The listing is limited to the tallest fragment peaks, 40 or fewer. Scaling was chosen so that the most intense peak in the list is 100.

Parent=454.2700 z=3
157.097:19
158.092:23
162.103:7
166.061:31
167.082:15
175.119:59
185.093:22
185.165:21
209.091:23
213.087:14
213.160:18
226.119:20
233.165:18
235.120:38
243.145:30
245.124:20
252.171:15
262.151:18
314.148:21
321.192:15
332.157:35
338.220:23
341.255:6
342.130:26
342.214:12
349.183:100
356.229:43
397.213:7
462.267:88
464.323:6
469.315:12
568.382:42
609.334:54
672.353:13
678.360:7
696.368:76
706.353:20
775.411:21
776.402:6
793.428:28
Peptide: NKLVLPSFISSR 98%
Modifications: none
Calculated mass: 1359.7874 Da
Fragment assignments: [(349.183, "y3"), (462.267, "y4"), (696.368, "y6"), (175.119, "y1"), (609.334, "y5"), (356.229, "b3"), (568.382, "b5"), (332.157, "y3-NH3"), (243.145, "b2"), (793.428, "y7"), (338.220, "b3-H2O"), (158.092, "y1-NH3"), (185.093, "int(PS)"), (775.411, "y7-H2O"), (185.165, "int(LV-CO)"), (245.124, "y2-NH3"), (226.119, "b2-NH3"), (157.097, "int(PS-CO)"), (262.151, "y2"), (213.160, "int(LV)"), (167.082, "int(PS-H2O)"), (678.360, "y6-H2O"), (397.213, "y7(2+)"), (341.255, "int(KLV)")]

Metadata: Sample origin: Equus caballus. Proteolysis: trypsin. The spectra were recorded with HCD fragmentation.